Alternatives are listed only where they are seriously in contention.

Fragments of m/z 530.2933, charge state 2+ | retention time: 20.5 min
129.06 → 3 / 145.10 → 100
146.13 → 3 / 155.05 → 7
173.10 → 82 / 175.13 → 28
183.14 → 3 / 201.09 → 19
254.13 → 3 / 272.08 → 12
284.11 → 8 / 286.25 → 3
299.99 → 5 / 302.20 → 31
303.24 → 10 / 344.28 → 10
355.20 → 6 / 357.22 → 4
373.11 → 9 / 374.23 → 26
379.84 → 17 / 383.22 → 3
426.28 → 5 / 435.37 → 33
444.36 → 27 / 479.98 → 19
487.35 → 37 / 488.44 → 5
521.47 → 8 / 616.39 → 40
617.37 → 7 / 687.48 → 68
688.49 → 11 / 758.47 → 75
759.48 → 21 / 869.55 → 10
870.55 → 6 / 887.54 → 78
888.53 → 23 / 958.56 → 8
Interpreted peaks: 175.13 = y1 +R; 303.24 = y2 +K; 374.23 = y3 +A; 487.35 = y4 +I; 616.39 = y5 +E; 687.48 = y6 +A; 344.28 = y6 2+; 758.47 = y7 +A; 379.84 = y7 2+; 887.54 = y8 +E; 958.56 = y9 +A; 479.98 = y9 2+; 173.10 = b2 +TA; 302.20 = b3 +E; 373.11 = b4 +A; 286.25 = y2-NH3; 357.22 = y3-NH3; 869.55 = y8-H2O; 435.37 = y8-H2O 2+; 155.05 = b2-H2O; 284.11 = b3-H2O; 355.20 = b4-H2O; 426.28 = b5-H2O; 145.10 = a2; 444.36 = y8 2+ or b5; 521.47 = precursor-H2O 2+; 488.44 = y4 isotope; 617.37 = y5 isotope; 688.49 = y6 isotope; 759.48 = y7 isotope; 888.53 = y8 isotope
Candidate: TAEAAEIAKR
Confidence: 99%
Elemental formula: C44H78N14O16
Theoretical neutral mass: 1058.5720 Da
Explained intensity: 93%
Bonds covered: 9 of 9
Observed mass: 1058.572 Da
Residues whose order the peaks leave open: none

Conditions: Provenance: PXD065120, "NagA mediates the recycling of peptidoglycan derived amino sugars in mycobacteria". Derived from Mycolicibacterium smegmatis. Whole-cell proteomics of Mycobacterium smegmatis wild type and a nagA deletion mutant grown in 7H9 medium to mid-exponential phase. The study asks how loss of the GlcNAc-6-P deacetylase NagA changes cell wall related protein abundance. Recorded for this sample: material: whole cells; medium: Middlebrook 7H9; time: mid-exponential phase (OD600 0.8); genotype: nagA deletion mutant. Proteolytic enzyme: trypsin. Spectra from Orbitrap Fusion. MS2 resolution: low (0.5 m/z tolerance).